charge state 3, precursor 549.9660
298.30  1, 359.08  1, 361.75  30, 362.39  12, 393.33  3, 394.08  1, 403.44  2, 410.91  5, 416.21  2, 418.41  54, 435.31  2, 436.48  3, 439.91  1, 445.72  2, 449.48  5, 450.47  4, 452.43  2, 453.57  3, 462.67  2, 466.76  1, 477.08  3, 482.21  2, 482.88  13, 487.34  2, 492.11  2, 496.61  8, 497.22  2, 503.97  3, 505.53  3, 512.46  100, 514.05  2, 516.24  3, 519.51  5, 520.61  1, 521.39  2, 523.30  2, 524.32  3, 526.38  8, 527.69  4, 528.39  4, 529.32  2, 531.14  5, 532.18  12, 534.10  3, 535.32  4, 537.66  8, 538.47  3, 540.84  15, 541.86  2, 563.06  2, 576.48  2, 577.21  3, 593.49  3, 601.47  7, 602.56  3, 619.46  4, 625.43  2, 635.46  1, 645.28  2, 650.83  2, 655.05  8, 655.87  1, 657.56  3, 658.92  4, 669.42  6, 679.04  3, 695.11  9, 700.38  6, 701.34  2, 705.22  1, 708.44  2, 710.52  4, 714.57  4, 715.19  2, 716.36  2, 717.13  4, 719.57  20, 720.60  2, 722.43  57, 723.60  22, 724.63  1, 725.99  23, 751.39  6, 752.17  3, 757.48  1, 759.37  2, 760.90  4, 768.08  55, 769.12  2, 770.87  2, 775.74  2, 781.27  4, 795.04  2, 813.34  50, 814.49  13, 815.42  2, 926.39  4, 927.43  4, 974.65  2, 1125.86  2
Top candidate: unknown
Observed mass: 1646.876 Da

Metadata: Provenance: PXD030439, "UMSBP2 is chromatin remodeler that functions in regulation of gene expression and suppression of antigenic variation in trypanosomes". Sample from Trypanosoma brucei. Protease for the digest: trypsin. For these measurements the instrument was LTQ Orbitrap and fragmentation was done by CID. Fragment m/z values are accurate only to about 0.5.